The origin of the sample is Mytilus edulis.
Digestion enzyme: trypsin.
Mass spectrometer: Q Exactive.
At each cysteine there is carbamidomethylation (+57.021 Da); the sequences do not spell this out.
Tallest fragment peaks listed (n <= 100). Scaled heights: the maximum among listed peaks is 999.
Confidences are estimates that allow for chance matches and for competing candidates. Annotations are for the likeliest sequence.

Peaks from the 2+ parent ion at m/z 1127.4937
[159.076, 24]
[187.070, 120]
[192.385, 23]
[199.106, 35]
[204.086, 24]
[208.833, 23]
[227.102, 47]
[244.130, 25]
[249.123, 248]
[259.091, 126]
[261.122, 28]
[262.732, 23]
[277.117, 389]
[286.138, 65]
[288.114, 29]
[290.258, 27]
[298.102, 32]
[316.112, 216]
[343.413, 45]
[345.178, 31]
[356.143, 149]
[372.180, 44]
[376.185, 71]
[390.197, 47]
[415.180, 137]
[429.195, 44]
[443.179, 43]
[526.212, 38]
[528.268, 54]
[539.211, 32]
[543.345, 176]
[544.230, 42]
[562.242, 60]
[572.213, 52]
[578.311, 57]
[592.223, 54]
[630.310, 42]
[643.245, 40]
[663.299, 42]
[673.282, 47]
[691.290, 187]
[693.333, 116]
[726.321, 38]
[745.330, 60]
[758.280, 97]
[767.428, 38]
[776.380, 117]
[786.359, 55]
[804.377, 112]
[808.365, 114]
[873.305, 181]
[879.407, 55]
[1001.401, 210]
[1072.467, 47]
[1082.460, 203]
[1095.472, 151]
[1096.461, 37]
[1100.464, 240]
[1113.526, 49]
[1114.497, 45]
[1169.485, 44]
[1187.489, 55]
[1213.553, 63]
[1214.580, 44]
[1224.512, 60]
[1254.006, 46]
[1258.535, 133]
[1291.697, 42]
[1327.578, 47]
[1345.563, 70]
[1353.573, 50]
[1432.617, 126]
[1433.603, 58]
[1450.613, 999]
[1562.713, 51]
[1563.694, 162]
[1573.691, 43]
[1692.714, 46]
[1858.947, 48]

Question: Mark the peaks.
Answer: y6 at 578.31 | y7 at 693.33 | y8 at 808.37 | y9 at 879.41 | y11 at 1095.47 | y12 at 1224.51 | y13 at 1353.57 | y14 at 1450.61 | y15 at 1563.69 | b2 at 277.12 | b3 at 376.19 | b5 at 562.24 | b6 at 691.29 | b7 at 804.38 | y14-H2O at 1432.62 | b5-H2O at 544.23 | b6-H2O at 673.28 | b7-H2O at 786.36 | a2 at 249.12 | a6 at 663.30 | a7 at 776.38 | int SA at 159.08 | int GE at 187.07 | int PE-CO at 199.11 | int PE at 227.10 | int DK at 244.13 | int EE at 259.09 | int EVG at 286.14 | int GEE-H2O at 298.10 | int GEE at 316.11 | int VSAS at 345.18 | int PEE at 356.14 | int EVGE at 415.18 | int GEEL at 429.20 | int PEESE at 572.21

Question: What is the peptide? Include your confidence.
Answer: FEVGEELPEESEADDKVSASS
Est. probability: 0.99